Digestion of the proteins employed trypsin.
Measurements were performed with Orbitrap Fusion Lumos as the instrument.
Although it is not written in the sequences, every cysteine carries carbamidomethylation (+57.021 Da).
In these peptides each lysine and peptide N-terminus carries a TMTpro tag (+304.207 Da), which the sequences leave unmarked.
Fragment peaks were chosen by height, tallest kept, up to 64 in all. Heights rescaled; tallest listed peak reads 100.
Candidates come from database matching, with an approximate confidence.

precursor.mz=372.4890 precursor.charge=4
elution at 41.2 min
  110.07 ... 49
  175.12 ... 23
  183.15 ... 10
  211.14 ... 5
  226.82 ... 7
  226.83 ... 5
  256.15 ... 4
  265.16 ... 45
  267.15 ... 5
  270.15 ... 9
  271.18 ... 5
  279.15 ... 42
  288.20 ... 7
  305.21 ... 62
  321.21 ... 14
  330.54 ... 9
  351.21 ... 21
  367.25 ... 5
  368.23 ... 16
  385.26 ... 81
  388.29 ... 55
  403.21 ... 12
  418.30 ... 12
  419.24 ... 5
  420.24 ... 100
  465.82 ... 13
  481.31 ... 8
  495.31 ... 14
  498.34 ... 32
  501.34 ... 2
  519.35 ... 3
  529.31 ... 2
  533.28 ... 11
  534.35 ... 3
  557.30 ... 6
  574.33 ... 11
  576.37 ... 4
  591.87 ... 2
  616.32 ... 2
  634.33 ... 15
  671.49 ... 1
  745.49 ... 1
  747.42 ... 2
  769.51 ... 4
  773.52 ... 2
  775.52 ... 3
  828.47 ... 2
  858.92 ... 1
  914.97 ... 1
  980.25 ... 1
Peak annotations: {"y(1) +R": 175.12, "y(2) +I": 288.20, "y(3) +P": 385.26, "y(4) +L": 498.34, "y(5)^2 +K": 465.82, "y(6)^2 +H": 534.35, "b(1) +D": 420.24, "b(2) +H": 557.30, "b(2)^2": 279.15, "b(3)^2 +K": 495.31, "b(3)^3": 330.54, "y(2)-NH3": 271.18, "y(3)-H2O": 367.25, "y(4)-NH3": 481.31, "b(2)-H2O^2": 270.15, "a(2)": 529.31, "internal-LP-CO": 183.15, "internal-LP": 211.14, "Imm-H": 110.07, "whole tag": 305.21}
Candidate sequences:
  DHKLPIR (99%)
Modified residues: only the fixed ones; Molecular formula: C55[13C]14H117N15[15N]4O16; Intensity explained: 64%; Backbone bonds with an ion: 6 of 6; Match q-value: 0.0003; Observed mass: 1485.927 Da; Order taken from the database: none